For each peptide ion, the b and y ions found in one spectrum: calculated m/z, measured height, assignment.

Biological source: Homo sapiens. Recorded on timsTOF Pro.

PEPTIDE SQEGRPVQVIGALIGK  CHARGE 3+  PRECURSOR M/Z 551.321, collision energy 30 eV
moz:317.218 | rel_int:44 | ion:y_3+
moz:430.302 | rel_int:40 | ion:y_4+
moz:441.725 | rel_int:41 | ion:b_8++
moz:501.340 | rel_int:60 | ion:y_5+
moz:547.850 | rel_int:32 | ion:y_11++
moz:558.263 | rel_int:26 | ion:b_5+
moz:558.361 | rel_int:59 | ion:y_6+
moz:576.312 | rel_int:48 | ion:b_11++
moz:654.412 | rel_int:36 | ion:y_13++
moz:671.445 | rel_int:21 | ion:y_7+
moz:718.933 | rel_int:100 | ion:y_14++
moz:754.384 | rel_int:30 | ion:b_7+
moz:770.513 | rel_int:41 | ion:y_8+
moz:882.443 | rel_int:27 | ion:b_8+
moz:981.511 | rel_int:29 | ion:b_9+

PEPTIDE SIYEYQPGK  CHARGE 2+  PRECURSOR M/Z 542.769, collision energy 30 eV
moz:204.134 | rel_int:51 | ion:y_2+
moz:301.187 | rel_int:100 | ion:y_3+
moz:429.246 | rel_int:38 | ion:y_4+
moz:493.229 | rel_int:58 | ion:b_4+
moz:592.309 | rel_int:32 | ion:y_5+
moz:721.352 | rel_int:35 | ion:y_6+
moz:884.415 | rel_int:80 | ion:y_7+

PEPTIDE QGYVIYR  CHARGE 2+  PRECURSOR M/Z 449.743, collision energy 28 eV
moz:338.182 | rel_int:56 | ion:y_2+
moz:451.266 | rel_int:88 | ion:y_3+
moz:550.335 | rel_int:100 | ion:y_4+
moz:713.398 | rel_int:24 | ion:y_5+
moz:724.366 | rel_int:39 | ion:b_6+
moz:770.420 | rel_int:31 | ion:y_6+

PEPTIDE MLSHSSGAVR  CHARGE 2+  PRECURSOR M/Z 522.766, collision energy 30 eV
moz:245.132 | rel_int:47 | ion:b_2+
moz:332.164 | rel_int:75 | ion:b_3+
moz:402.246 | rel_int:30 | ion:y_4+
moz:469.223 | rel_int:40 | ion:b_4+
moz:489.278 | rel_int:56 | ion:y_5+
moz:576.310 | rel_int:100 | ion:y_6+
moz:713.369 | rel_int:91 | ion:y_7+
moz:800.401 | rel_int:72 | ion:y_8+
moz:913.485 | rel_int:34 | ion:y_9+

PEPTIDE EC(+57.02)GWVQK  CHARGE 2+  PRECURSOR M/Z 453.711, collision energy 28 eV
moz:275.171 | rel_int:57 | ion:y_2+
moz:347.102 | rel_int:51 | ion:b_3+
moz:374.240 | rel_int:51 | ion:y_3+
moz:533.181 | rel_int:100 | ion:b_4+
moz:560.319 | rel_int:59 | ion:y_4+
moz:617.341 | rel_int:55 | ion:y_5+
moz:777.371 | rel_int:16 | ion:y_6+

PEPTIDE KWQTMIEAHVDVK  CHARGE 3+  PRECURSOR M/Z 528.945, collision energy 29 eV
moz:246.181 | rel_int:43 | ion:y_2+
moz:315.182 | rel_int:31 | ion:b_2+
moz:361.208 | rel_int:41 | ion:y_3+
moz:459.231 | rel_int:37 | ion:b_7++
moz:460.277 | rel_int:34 | ion:y_4+
moz:544.288 | rel_int:21 | ion:b_4+
moz:597.336 | rel_int:100 | ion:y_5+
moz:635.827 | rel_int:47 | ion:y_11++
moz:668.373 | rel_int:71 | ion:y_6+
moz:670.327 | rel_int:67 | ion:b_11++
moz:675.328 | rel_int:49 | ion:b_5+
moz:788.412 | rel_int:32 | ion:b_6+
moz:797.415 | rel_int:41 | ion:y_7+
moz:910.499 | rel_int:5 | ion:y_8+
moz:917.455 | rel_int:36 | ion:b_7+
moz:988.492 | rel_int:50 | ion:b_8+
moz:1041.540 | rel_int:29 | ion:y_9+
moz:1125.551 | rel_int:31 | ion:b_9+
moz:1142.587 | rel_int:4 | ion:y_10+
moz:1270.646 | rel_int:17 | ion:y_11+

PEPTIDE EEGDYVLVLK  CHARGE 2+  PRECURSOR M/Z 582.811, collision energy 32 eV
moz:260.197 | rel_int:58 | ion:y_2+
moz:359.265 | rel_int:58 | ion:y_3+
moz:472.349 | rel_int:47 | ion:y_4+
moz:571.418 | rel_int:35 | ion:y_5+
moz:734.481 | rel_int:35 | ion:y_6+
moz:849.508 | rel_int:48 | ion:y_7+
moz:906.529 | rel_int:100 | ion:y_8+

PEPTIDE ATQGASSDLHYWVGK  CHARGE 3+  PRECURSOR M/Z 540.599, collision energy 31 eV
moz:489.282 | rel_int:81 | ion:y_4+
moz:552.777 | rel_int:91 | ion:y_9++
moz:596.293 | rel_int:100 | ion:y_10++
moz:652.345 | rel_int:79 | ion:y_5+
moz:789.404 | rel_int:20 | ion:y_6+
moz:902.488 | rel_int:89 | ion:y_7+
moz:1017.515 | rel_int:56 | ion:y_8+
moz:1104.547 | rel_int:60 | ion:y_9+

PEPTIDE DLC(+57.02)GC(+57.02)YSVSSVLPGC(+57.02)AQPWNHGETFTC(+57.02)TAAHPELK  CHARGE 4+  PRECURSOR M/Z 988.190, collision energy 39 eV
moz:606.201 | rel_int:95 | ion:b_5+
moz:623.351 | rel_int:79 | ion:y_5+
moz:688.337 | rel_int:8 | ion:y_12++
moz:765.425 | rel_int:68 | ion:y_7+
moz:769.264 | rel_int:82 | ion:b_6+
moz:856.296 | rel_int:58 | ion:b_7+
moz:955.365 | rel_int:76 | ion:b_8+
moz:1042.397 | rel_int:59 | ion:b_9+
moz:1048.486 | rel_int:100 | ion:y_18++
moz:1228.497 | rel_int:70 | ion:b_11+
moz:1305.087 | rel_int:61 | ion:y_23++
moz:1341.581 | rel_int:45 | ion:b_12+